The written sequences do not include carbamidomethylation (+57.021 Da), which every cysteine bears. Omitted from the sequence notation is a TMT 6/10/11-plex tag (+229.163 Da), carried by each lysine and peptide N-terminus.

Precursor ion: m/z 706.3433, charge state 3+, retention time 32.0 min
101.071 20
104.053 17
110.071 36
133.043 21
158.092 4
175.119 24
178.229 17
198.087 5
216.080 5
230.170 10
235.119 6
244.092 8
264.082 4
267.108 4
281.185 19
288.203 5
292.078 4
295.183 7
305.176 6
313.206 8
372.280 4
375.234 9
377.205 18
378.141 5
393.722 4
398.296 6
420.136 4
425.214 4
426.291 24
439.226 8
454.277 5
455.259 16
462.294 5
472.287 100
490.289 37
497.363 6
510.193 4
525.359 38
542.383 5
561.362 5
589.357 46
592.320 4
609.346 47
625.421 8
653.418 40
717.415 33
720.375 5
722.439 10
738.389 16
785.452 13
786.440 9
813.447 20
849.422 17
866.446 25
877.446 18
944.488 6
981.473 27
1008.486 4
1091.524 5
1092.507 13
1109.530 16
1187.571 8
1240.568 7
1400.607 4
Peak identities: y(1) +R at 175.12, y(2) +I at 288.20, y(3) +S at 375.23, y(4) +P at 472.29, y(5) +H at 609.35, y(5) 2+ at 305.18, y(6) +E at 738.39, y(7) +Q at 866.45, y(8) +D at 981.47, y(9) +Q at 1109.53, y(10) +M at 1240.57, y(11) +C at 1400.61, b(1) +M[+15.9949] at 377.21, b(2) +L at 490.29, b(3) +V at 589.36, b(4) +Q at 717.42, b(5) +C at 877.45, b(6) +M at 1008.49, y(1)-NH3 at 158.09, y(4)-H2O at 454.28, y(4)-NH3 at 455.26, y(5)-NH3 at 592.32, y(6)-H2O at 720.38, y(7)-NH3 at 849.42, y(7)-NH3 2+ at 425.21, y(9)-H2O at 1091.52, y(9)-NH3 at 1092.51, b(2)-CH4SO at 426.29, b(3)-CH4SO at 525.36, b(4)-CH4SO at 653.42, b(5)-CH4SO at 813.45, b(6)-CH4SO at 944.49, b(8)-CH4SO at 1187.57, a(2) at 462.29, a(3) at 561.36, int(HP) at 235.12, int(QD) at 244.09, int(CM-CO) at 264.08, int(EH) at 267.11, int(CM) at 292.08, int(QCM) at 420.14, int(DQEH) at 510.19, Imm-Q at 101.07, Imm-M at 104.05, Imm-H at 110.07, Imm-C(cam) at 133.04, tag ion at 230.17
Top candidate: M[+15.9949]LVQCMQDQEHPSIR
P(correct): 0.99
Modified residues: oxidation on M1; Elemental formula: C84[13C]4H146N25[15N]O28S3; Theoretical neutral mass: 2116.0067 Da; Precursor error: +0.7 ppm; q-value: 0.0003; Neutral mass: 2116.008 Da

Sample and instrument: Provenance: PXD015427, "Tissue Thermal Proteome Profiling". Sampled organism(s): Rattus norvegicus. The digesting enzyme was trypsin. Fragmentation: HCD; instrument: Q Exactive.